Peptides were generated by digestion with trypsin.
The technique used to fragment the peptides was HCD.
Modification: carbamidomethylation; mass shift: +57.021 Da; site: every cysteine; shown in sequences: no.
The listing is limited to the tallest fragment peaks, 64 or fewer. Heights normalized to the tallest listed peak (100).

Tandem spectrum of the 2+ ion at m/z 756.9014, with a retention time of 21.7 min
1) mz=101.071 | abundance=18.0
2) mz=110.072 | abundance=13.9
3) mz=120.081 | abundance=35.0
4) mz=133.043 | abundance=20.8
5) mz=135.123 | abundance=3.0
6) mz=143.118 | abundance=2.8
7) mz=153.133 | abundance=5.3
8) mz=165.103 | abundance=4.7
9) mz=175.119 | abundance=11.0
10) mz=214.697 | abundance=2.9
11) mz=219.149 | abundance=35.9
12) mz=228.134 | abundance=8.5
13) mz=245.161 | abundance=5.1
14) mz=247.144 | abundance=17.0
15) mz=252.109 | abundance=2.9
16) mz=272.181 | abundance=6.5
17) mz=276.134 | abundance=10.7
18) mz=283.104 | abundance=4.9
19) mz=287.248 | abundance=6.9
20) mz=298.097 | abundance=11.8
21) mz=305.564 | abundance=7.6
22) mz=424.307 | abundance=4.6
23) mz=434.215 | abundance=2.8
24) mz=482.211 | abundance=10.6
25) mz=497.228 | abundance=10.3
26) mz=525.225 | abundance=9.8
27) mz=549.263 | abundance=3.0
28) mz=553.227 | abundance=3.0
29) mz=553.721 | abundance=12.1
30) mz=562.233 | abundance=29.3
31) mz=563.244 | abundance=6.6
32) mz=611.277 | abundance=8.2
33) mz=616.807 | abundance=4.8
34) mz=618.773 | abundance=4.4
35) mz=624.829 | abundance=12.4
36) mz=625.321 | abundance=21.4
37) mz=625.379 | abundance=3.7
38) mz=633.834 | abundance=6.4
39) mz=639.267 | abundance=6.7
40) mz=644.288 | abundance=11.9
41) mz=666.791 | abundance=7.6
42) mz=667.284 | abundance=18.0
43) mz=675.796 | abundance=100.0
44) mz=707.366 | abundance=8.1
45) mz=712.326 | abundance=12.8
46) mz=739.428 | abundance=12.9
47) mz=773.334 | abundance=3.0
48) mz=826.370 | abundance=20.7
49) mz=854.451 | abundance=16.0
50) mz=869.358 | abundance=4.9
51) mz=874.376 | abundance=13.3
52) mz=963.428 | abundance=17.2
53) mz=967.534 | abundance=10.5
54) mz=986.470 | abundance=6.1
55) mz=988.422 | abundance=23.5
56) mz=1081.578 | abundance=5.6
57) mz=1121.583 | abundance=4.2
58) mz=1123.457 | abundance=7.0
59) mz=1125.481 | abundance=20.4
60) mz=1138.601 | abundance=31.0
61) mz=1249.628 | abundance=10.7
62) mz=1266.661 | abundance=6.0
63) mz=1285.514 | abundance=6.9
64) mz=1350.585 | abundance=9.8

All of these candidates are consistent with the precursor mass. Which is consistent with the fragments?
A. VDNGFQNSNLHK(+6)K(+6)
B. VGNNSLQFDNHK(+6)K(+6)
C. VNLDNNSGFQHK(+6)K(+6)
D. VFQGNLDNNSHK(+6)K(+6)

D
Matched b and y ions per candidate: 4 for A, 4 for B, 4 for C and 13 for D.

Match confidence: 99%
Interpreted peaks: imm(Q) at 101.071 | imm(H) at 110.072 | imm(F) at 120.081 | y(1)-H2O at 135.123 | y(1) at 153.133 | a(2) at 219.149 | b(2) at 247.144 | y(2) at 287.248 | y(3) at 424.307 | y(11)-H2O 2+ at 624.829 | y(11)-NH3 2+ at 625.321 | y(5) at 625.379 | y(11) 2+ at 633.834 | y(12) 2+ at 707.366 | y(6) at 739.428 | y(7) at 854.451 | y(8) at 967.534 | y(9) at 1081.578 | y(10)-NH3 at 1121.583 | y(10) at 1138.601 | y(11)-NH3 at 1249.628 | y(11) at 1266.661